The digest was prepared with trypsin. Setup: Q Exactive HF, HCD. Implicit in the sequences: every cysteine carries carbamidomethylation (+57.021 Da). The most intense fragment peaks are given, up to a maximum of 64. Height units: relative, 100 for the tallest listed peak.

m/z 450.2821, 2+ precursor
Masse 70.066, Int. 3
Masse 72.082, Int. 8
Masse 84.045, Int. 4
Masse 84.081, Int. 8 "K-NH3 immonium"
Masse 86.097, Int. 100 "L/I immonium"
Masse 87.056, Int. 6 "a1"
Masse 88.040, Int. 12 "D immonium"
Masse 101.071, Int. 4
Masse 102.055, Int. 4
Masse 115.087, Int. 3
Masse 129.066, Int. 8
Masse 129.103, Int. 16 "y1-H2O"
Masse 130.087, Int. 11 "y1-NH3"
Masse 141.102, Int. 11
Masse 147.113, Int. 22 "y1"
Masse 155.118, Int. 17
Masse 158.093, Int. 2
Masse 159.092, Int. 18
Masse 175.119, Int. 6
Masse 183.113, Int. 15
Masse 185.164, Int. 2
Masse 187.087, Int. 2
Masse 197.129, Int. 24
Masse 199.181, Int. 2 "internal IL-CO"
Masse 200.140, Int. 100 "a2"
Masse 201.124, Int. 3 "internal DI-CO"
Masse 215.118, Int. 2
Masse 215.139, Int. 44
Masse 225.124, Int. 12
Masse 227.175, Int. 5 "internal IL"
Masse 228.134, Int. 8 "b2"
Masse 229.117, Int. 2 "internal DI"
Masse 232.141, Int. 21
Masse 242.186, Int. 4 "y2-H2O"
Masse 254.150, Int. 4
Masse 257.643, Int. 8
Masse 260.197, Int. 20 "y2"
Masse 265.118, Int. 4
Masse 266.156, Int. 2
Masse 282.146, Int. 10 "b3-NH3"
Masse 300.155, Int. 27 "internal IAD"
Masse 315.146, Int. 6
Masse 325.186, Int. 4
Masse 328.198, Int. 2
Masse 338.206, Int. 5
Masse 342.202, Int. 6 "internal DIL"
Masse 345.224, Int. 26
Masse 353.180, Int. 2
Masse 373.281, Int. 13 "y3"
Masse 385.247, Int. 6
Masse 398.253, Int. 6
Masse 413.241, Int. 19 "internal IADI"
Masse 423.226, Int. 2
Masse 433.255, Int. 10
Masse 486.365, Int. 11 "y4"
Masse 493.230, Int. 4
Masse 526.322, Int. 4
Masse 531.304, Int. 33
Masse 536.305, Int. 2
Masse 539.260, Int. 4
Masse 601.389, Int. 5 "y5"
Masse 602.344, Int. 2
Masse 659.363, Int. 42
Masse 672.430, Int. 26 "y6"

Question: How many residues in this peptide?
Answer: Residues: 8.

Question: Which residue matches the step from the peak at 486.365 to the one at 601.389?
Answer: Taking the difference yields 115.024, in agreement with aspartate (D), residue mass 115.027.

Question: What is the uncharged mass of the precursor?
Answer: 898.550 Da, from (m/z − 1.00728) × 2.

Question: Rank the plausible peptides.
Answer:
1) NIADILLK [firm]

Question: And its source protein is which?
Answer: Glycogen phosphorylase (Glyp, Q9XTL9), residues 761 to 768.